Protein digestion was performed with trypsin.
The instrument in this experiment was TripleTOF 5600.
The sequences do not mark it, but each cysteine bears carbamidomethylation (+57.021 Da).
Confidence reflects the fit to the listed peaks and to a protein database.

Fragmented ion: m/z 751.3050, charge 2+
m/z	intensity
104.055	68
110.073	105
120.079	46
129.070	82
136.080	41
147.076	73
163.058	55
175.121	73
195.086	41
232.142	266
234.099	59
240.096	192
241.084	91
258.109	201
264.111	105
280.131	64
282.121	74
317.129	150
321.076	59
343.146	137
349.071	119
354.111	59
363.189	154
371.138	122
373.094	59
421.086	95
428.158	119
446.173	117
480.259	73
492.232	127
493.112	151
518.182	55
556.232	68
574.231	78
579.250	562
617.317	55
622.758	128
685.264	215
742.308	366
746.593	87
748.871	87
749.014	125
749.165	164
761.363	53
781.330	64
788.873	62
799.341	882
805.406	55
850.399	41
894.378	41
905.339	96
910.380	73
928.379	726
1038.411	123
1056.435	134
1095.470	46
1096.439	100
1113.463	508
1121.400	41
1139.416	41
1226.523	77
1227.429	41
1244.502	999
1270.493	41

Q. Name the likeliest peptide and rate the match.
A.
  EQMGQEGYSEMGR: 99%

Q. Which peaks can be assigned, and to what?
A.
1244.502	y11
799.341	y7
928.379	y8
579.250	y5
1113.463	y10
742.308	y6
232.142	y2
685.264	b6-H2O
258.109	b2
240.096	b2-H2O
317.129	QMG internal
1056.435	y9
622.758	y11^2
492.232	y4
1038.411	y9-H2O
371.138	b3-H2O
428.158	b4-H2O
446.173	b4
1096.439	y10-NH3
905.339	b8-H2O
241.084	b2-NH3
574.231	b5
910.380	y8-H2O
175.121	y1
104.055	imm. M
781.330	y7-H2O
1095.470	y10-H2O
1121.400	b10-H2O
1139.416	b10
1270.493	b11